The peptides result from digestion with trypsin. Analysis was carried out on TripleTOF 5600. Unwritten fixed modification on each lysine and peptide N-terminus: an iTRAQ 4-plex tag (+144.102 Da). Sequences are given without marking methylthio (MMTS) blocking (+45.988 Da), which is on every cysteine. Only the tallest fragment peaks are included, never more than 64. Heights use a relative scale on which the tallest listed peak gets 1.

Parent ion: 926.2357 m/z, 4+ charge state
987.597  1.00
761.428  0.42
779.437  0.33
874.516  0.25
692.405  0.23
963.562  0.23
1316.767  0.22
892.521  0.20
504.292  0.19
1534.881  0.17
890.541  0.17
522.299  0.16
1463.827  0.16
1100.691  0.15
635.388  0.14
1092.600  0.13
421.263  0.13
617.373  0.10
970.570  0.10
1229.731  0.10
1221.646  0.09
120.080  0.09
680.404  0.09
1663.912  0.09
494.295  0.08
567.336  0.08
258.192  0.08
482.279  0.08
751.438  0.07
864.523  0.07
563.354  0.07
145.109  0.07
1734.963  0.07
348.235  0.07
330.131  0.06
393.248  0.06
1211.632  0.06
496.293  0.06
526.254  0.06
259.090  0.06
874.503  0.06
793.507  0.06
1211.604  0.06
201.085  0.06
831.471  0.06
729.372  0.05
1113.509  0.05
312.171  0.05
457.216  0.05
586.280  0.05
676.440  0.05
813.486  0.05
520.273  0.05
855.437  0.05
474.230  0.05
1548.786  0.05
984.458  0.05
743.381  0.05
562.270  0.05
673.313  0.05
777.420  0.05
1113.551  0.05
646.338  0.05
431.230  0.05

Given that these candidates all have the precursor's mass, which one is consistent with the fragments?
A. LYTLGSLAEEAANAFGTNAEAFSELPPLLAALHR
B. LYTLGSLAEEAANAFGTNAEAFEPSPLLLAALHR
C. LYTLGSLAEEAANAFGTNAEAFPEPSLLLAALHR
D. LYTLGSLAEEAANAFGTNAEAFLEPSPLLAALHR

Candidate A: LYTLGSLAEEAANAFGTNAEAFSELPPLLAALHR. b and y ions matched: 23 for A, 19 for B, 19 for C and 20 for D.

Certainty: 99%
Peak annotations: y9 at 987.597, b6-H2O at 761.428, b6 at 779.437, b7-H2O at 874.516, b5 at 692.405, b8 at 963.562, y12 at 1316.767, b7 at 892.521, b3-H2O at 504.292, y14 at 1534.881, y8 at 890.541, b3 at 522.299, y13 at 1463.827, y10 at 1100.691, b4 at 635.388, b9 at 1092.600, b2 at 421.263, b4-H2O at 617.373, y9-NH3 at 970.570, y11 at 1229.731, b10 at 1221.646, Imm-F at 120.080, y15 at 1663.912, y5 at 567.336, b1 at 258.192, a6 at 751.438, a7 at 864.523, int PPLLAA at 563.354, cleaved tag at 145.109, y16 at 1734.963, int AEE at 330.131, y4 at 496.293, int EE at 259.090, y7 at 793.507, int AE at 201.085, b14 at 1548.786